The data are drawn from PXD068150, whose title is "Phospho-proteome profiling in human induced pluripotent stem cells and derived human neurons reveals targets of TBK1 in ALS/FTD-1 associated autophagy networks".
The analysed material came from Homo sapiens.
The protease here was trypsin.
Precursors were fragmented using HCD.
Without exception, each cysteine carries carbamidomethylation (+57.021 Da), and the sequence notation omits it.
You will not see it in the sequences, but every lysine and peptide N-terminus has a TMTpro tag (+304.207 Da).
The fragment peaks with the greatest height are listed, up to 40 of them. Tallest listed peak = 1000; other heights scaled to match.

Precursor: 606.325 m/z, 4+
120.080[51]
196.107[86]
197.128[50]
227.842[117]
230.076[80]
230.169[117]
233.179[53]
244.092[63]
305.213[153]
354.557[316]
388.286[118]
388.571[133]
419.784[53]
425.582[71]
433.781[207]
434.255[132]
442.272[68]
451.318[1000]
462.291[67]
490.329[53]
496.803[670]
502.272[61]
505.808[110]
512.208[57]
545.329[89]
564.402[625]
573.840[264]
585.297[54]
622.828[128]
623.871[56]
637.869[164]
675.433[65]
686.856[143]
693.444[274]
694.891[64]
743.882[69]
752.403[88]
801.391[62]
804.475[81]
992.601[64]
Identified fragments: 451.318 [y(1)+] | 564.402 [y(2)+] | 693.444 [y(3)+] | 434.255 [b(1)+] | 433.781 [b(2)++] | 462.291 [b(3)++] | 622.828 [b(6)++] | 686.856 [b(7)++] | 743.882 [b(8)++] | 801.391 [b(9)++] | 675.433 [y(3)-H2O+] | 804.475 [y(4)-NH3+] | 992.601 [b(4)-H3PO4+] | 496.803 [b(4)-H3PO4++] | 545.329 [b(5)-H3PO4++] | 573.840 [b(6)-H3PO4++] | 637.869 [b(7)-H3PO4++] | 694.891 [b(8)-H3PO4++] | 752.403 [b(9)-H3PO4++] | 230.076 [int(ND)] | 244.092 [int(DQ)] | 490.329 [int(KG)] | 512.208 [int(PGQND)] | 305.213 [intact tag]
Leading candidate: EKGS[Phospho]PGQNDQELK
ID confidence: confident
Formula: C82[13C]21H172N21[15N]6O36P
Calculated mass: 2421.2723 Da
Share of listed intensity explained: 76%
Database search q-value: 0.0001
From protein: tRNA dimethylallyltransferase (TRIT1, Q9H3H1)
Residues: 452-464
Protein's organism: Homo sapiens
Order not shown by the fragments: S4-G6